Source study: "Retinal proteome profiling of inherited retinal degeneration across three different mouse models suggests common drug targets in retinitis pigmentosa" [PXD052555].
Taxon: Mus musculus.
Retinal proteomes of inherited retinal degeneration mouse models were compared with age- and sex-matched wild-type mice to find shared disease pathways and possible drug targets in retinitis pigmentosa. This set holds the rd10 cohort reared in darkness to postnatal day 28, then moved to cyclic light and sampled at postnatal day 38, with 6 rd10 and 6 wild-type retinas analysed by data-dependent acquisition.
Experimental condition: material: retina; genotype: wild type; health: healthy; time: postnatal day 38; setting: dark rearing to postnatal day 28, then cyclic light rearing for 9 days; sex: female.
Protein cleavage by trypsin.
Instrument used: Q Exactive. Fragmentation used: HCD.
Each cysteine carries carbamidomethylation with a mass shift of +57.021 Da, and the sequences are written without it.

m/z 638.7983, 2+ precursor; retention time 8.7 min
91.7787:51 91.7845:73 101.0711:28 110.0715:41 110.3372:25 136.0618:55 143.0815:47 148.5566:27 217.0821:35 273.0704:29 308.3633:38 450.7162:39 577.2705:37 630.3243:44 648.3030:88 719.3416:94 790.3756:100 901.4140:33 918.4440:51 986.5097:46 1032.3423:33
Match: AASEQAAANSNSR
Reliability: high
Also possible: nothing close
PTMs: none | Chemical formula: C48H81N19O22 | Theoretical neutral mass: 1275.5804 Da | Intensity explained: 54% | Cleavages seen: 7 of 12 | Protein match: Lipase maturation factor 2 (Lmf2, Q8C3X8) | Protein positions: 681-693 | Organism: Mus musculus | Measured neutral mass: 1275.582 Da | Order not fixed by the main ion series: S3-E4, N9-S10, N11-R13
Interpreted peaks:
91.7787 51 ?
91.7845 73 ?
101.0711 28 imm Q
110.0715 41 ?
110.3372 25 ?
136.0618 55 ?
143.0815 47 b2
148.5566 27 ?
217.0821 35 int(SE)
273.0704 29 ?
308.3633 38 ?
450.7162 39 y9-H2O++
577.2705 37 y5
630.3243 44 ?
648.3030 88 y6
719.3416 94 y7
790.3756 100 y8
901.4140 33 b10
918.4440 51 y9
986.5097 46 ?
1032.3423 33 ?